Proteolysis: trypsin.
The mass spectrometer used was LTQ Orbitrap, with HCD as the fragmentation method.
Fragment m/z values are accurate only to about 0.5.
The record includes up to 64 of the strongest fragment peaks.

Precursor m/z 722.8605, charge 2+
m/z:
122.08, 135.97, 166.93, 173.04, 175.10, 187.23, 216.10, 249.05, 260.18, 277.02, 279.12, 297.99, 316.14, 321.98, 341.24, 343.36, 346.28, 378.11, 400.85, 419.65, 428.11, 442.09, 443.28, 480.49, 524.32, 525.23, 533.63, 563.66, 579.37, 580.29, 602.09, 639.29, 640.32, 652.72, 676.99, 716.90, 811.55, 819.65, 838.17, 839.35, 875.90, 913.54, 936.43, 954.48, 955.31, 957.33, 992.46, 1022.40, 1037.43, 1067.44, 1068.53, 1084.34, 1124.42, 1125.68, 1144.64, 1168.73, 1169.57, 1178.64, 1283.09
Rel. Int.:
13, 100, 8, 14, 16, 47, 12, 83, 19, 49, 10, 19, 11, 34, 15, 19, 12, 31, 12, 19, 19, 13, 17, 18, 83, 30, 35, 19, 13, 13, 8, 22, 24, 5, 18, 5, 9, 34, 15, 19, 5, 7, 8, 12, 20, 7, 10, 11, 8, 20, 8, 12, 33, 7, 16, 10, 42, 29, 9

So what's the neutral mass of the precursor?
1443.706 Da, calculated as (m/z − 1.00728) × 2.

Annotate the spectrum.
175.10 → y1 +R
321.98 → y2 +F
524.32 → y4 +AM
639.29 → y5 +D
839.35 → y7 +SI
954.48 → y8 +D
1067.44 → y9 +L
1168.73 → y10 +T
277.02 → b2 +YL
378.11 → b3 +T
992.46 → b9
936.43 → y8-H2O
249.05 → a2
525.23 → y4 iso1
1068.53 → y9 iso1

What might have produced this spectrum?
YLTLDSIDAMFR [confident]

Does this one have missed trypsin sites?
No site was missed.